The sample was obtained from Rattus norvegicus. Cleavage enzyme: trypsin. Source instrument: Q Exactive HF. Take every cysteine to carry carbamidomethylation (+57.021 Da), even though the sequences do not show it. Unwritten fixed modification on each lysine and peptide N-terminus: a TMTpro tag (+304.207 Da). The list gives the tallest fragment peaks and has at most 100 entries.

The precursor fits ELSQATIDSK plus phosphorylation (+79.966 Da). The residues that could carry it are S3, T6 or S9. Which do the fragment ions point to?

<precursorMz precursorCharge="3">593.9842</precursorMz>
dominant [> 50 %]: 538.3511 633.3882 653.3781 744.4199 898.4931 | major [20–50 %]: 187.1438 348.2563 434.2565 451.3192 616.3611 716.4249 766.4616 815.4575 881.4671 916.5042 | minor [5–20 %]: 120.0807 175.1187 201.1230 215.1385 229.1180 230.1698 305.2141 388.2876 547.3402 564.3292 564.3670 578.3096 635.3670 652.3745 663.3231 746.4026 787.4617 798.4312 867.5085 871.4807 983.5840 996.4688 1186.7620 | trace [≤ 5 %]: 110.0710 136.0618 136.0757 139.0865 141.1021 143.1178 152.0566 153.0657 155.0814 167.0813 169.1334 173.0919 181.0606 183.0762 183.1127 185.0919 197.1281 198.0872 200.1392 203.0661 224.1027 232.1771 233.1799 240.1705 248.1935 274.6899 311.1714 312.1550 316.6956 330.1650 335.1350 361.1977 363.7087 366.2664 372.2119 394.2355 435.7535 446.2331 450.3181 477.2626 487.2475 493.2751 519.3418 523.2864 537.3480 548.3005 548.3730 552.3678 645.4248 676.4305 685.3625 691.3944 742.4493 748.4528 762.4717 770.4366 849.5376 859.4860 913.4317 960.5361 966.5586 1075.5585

Localization to S3 is in line with y5 at 867.5085 and b5 at 913.4317; localization to T6 is not. Agreement with y2 at 538.3511, y3 at 653.3781 and y4 at 766.4616 is found for S3 but not for S9. So it is S3: ELS[Phospho]QATIDSK.

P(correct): 99%
Interpreted peaks: 451.3192 = y1, 538.3511 = y2, 653.3781 = y3, 766.4616 = y4, 867.5085 = y5, 434.2565 = b1, 547.3402 = b2, 913.4317 = b5, 635.3670 = y3-H2O, 748.4528 = y4-H2O, 616.3611 = b3-H3PO4, 744.4199 = b4-H3PO4, 815.4575 = b5-H3PO4, 916.5042 = b6-H3PO4, 996.4688 = b6-H2O, 519.3418 = a2, 155.0814 = int AT-H2O, 173.0919 = int AT, 187.1438 = int TI-CO, 197.1281 = int TI-H2O, 201.1230 = int ID-CO, 203.0661 = int DS, 215.1385 = int TI, 229.1180 = int ID, 312.1550 = int TID-H2O, 330.1650 = int TID, 305.2141 = whole tag